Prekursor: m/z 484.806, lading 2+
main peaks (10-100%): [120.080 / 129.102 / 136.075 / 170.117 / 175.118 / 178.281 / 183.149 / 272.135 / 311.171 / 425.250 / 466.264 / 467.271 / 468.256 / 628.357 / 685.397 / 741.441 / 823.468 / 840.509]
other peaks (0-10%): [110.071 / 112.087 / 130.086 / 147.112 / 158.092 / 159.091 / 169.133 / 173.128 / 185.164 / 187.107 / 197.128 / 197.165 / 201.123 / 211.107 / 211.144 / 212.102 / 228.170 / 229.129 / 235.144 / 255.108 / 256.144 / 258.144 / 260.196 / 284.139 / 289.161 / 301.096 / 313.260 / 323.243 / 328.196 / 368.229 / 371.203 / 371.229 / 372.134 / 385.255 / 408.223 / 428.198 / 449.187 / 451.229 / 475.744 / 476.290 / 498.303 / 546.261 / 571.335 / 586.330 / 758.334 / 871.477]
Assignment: KVLGWPLR
Probability correct: 0.99
Alternative assignments: none
Mods: none; Molecular formula: C47H77N13O9; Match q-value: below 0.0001; Observed mass: 967.597 Da
Fragment matches:
ion	m/z
y1	175.118
y3	385.255
y4	571.335
y5	628.357
y6	741.441
y7	840.509
b2	228.170
y1-NH3	158.092
y3-NH3	368.229
b2-NH3	211.144
b3-H2O	323.243
a3	313.260
precursor-NH3^2	476.290
R-NH3 immonium	112.087
W immonium	159.091

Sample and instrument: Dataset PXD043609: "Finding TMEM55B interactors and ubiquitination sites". Species: Homo sapiens. The study asks how the lysosomal protein TMEM55B coordinates cellular responses to oxidative stress. GFP-tagged TMEM55B (wild type or the PPXY-motif mutant P66A) was immunoprecipitated from U2OS cells treated with or without sodium arsenite, and the interactors and ubiquitination sites of TMEM55B were identified by mass spectrometry. Peptides were produced with trypsin as the protease. Mass spectrometer: Orbitrap Fusion Lumos. Fragmentation method: HCD.